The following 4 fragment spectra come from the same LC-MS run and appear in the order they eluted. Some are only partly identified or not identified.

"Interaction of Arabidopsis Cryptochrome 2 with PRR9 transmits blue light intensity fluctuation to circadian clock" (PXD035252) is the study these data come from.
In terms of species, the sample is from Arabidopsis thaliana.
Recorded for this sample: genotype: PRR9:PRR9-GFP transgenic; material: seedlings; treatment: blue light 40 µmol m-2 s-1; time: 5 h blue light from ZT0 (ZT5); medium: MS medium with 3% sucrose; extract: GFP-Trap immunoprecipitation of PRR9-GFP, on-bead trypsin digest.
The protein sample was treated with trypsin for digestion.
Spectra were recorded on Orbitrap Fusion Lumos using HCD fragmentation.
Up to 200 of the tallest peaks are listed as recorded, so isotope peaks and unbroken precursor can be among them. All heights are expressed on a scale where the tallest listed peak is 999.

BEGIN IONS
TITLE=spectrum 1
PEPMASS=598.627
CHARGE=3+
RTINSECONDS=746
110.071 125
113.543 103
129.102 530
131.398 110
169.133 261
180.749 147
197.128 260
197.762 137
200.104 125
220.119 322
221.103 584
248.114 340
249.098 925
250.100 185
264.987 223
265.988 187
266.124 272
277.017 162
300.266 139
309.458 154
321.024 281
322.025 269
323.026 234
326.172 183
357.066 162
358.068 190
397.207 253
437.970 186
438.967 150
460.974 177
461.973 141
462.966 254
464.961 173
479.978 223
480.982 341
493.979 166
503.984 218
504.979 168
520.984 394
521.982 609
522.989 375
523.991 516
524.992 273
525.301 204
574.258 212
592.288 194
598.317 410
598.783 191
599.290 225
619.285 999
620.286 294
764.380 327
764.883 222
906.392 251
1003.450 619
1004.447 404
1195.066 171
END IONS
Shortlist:
- QHPVEAKPATDPQC[Carbamidomethyl]SK picked at isotope +1: 90%
Molecular formula: C75H121N23O26S | Calculated monoisotopic mass: 1791.8574 Da | Neutral mass: 1792.859 Da (M+1 peak)
Marked peaks:
110.071: imm. H
129.102: y1-H2O
248.114: b2-H2O
249.098: b2-NH3
250.100: b2-NH3 iso1
266.124: b2
326.172: internal PVE
397.207: internal PVEA
525.301: internal PVEAK
574.258: b5-NH3
592.288: prec-H2O^3
619.285: y5
620.286: y5 iso1
764.380: y14^2
764.883: y14^2 iso1
906.392: y8
1003.450: y9
1004.447: y9 iso1

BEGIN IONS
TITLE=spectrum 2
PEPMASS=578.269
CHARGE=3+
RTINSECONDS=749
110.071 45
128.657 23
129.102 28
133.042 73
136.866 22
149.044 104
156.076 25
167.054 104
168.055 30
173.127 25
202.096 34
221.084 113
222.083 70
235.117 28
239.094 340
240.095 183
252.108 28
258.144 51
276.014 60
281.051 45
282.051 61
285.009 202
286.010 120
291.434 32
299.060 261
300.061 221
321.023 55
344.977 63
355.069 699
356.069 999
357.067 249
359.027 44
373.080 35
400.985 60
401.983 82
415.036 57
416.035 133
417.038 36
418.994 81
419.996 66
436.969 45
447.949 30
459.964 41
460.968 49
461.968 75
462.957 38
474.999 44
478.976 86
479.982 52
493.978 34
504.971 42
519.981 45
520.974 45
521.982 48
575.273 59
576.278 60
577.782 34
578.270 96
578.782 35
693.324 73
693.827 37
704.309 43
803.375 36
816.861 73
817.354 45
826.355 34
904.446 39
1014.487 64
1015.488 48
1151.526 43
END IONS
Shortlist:
- VSC[Carbamidomethyl]PHHGPGVEGENQK picked at isotope +1: 90%
Molecular formula: C71H110N24O25S | Calculated monoisotopic mass: 1730.7795 Da | Neutral mass: 1731.785 Da (M+1 peak)
Marked peaks:
110.071: imm. H
129.102: y1-H2O
133.042: imm. C(cam)
258.144: y2-NH3
575.273: y5
576.278: y11^2
693.324: y13^2
693.827: y13^2 iso1
704.309: y6
803.375: y7
816.861: y15^2
1014.487: y10
1015.488: y10 iso1
1151.526: y11

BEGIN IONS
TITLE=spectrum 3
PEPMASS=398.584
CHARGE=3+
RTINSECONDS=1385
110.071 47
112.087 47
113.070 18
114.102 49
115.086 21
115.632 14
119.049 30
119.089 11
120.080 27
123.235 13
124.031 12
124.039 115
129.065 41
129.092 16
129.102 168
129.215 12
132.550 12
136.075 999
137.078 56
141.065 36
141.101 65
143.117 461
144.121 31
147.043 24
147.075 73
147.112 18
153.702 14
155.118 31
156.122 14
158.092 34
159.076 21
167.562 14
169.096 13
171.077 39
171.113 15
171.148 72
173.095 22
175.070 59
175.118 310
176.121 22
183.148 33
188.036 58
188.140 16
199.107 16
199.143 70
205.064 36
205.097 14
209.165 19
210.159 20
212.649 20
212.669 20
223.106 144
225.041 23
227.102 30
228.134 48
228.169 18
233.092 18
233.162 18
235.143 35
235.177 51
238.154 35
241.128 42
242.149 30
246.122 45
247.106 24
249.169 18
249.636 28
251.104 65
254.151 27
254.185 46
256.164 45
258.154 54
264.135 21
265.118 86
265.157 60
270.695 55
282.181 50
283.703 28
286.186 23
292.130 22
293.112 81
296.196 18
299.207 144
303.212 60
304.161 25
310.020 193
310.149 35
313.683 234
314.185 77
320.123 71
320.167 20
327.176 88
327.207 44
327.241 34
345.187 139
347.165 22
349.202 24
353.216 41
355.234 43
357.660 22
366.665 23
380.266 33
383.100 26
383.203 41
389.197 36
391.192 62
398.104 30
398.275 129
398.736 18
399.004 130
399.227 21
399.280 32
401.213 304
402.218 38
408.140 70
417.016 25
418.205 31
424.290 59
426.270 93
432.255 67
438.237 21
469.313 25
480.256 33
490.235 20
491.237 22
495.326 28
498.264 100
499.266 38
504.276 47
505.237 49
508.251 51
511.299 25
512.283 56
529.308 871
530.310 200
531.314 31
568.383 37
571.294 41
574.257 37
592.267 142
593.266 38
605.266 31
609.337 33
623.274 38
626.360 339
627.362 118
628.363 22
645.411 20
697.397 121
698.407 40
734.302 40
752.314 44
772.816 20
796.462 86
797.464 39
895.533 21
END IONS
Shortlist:
- [Carbamidomethyl]-IKVVAPPERK: 70%
Neutral mass: 1192.730 Da
Marked peaks:
112.087: imm. R-NH3
129.102: y1-H2O
141.101: b2-H2O^2
143.117: a1
144.121: a1 iso1
147.112: y1
171.113: b1
265.157: y4^2
282.181: b2-NH3
286.186: y2-NH3
299.207: b2
303.212: y2
313.683: y5^2
314.185: y5^2 iso1
349.202: y6^2
380.266: b3-H2O
383.203: internal PER
398.275: internal KVVA
432.255: y3
480.256: internal PPER
511.299: y4-H2O
512.283: y4-NH3
529.308: y4
530.310: y4 iso1
531.314: y4 iso2
568.383: b5
609.337: y5-NH3
626.360: y5
627.362: y5 iso1
628.363: y5 iso2
697.397: y6
796.462: y7
797.464: y7 iso1
895.533: y8

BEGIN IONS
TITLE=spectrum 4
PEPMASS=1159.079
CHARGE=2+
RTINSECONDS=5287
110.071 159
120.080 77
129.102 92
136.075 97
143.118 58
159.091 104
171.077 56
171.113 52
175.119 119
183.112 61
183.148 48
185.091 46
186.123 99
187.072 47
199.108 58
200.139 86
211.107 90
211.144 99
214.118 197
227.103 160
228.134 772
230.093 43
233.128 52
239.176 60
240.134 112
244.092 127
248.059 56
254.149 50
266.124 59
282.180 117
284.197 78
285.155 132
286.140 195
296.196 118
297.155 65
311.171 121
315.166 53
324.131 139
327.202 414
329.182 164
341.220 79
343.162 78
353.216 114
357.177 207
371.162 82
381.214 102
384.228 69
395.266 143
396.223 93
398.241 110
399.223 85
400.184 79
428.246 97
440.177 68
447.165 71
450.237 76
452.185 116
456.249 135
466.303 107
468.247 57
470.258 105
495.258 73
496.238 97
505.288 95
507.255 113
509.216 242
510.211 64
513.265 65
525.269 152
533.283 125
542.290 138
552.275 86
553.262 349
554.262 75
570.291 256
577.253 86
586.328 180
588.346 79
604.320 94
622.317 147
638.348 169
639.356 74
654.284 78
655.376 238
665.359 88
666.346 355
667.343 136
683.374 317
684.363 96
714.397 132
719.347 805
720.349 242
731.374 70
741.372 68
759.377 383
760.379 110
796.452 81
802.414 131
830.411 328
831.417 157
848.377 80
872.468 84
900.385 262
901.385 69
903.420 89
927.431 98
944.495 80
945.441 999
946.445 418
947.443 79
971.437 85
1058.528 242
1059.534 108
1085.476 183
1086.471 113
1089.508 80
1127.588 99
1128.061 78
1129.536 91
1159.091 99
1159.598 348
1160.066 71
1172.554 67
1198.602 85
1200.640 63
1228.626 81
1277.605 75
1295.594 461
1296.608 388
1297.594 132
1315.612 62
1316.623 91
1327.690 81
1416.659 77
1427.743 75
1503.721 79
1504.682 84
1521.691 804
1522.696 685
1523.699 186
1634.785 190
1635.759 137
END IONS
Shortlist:
- LNVADGIIPEPLGGAHADPSWTS: 99%
Molecular formula: C103H157N27O34 | Calculated monoisotopic mass: 2316.1386 Da | Neutral mass: 2316.143 Da | Cleavage: one end was not made by the enzyme
Marked peaks:
110.071: imm. H
159.091: imm. W
200.139: a2
211.107: b2-NH3
228.134: b2
244.092: internal ADG
266.124: internal GAH
284.197: internal GII
285.155: internal NVA
286.140: internal VAD
324.131: internal HAD
327.202: b3
343.162: internal VADG
357.177: internal ADGI
381.214: b4-NH3
396.223: internal PLGGA
398.241: b4
399.223: internal DGII
400.184: internal NVAD
495.258: b5-H2O
496.238: b5-NH3
513.265: b5
533.283: internal PLGGAH
542.290: a6
552.275: b6-H2O
553.262: b6-NH3
554.262: b6-NH3 iso1
570.291: b6
577.253: y5
655.376: a7
665.359: b7-H2O
666.346: b7-NH3
667.343: b7-NH3 iso1
683.374: b7
796.452: b8
900.385: y8
901.385: y8 iso1
971.437: y9
1085.476: y11
1086.471: y11 iso1
1277.605: y13-H2O
1295.594: y13
1296.608: y13 iso1
1521.691: y15
1522.696: y15 iso1
1523.699: y15 iso2
1634.785: y16